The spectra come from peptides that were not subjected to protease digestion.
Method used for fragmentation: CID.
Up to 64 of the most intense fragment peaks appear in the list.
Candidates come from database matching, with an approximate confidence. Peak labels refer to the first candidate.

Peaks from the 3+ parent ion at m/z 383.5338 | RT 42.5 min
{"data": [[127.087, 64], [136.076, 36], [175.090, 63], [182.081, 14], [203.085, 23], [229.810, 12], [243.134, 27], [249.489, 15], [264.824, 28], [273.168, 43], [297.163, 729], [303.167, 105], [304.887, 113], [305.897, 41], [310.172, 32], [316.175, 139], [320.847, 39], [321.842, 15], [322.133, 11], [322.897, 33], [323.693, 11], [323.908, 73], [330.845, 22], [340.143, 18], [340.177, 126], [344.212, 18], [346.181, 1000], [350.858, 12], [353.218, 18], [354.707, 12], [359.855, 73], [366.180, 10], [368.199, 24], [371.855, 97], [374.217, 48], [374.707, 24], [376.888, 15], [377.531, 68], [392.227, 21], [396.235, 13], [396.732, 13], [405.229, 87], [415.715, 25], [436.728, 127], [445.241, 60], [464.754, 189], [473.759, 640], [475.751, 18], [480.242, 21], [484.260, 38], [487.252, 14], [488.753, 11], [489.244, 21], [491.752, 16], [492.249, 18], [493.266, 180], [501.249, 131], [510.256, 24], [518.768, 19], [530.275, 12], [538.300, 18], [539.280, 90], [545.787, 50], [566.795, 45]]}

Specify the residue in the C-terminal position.
Tyrosine (Y)

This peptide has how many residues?
9 amino acid residues.

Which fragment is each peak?
136.08 = Imm-Y, 175.09 = a2, 182.08 = y1, 203.09 = b2, 316.18 = y7^3, 322.13 = b3-H2O, 340.14 = b3, 354.71 = y5^2, 359.86 = y8^3, 377.53 = precursor-H2O^3, 405.23 = y6^2, 464.75 = y7-H2O^2, 473.76 = y7^2, 475.75 = b8-NH3^2, 484.26 = b8^2, 530.28 = y8-H2O^2, 539.28 = y8^2

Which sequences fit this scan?
AMHTLREKY
P(correct): 0.99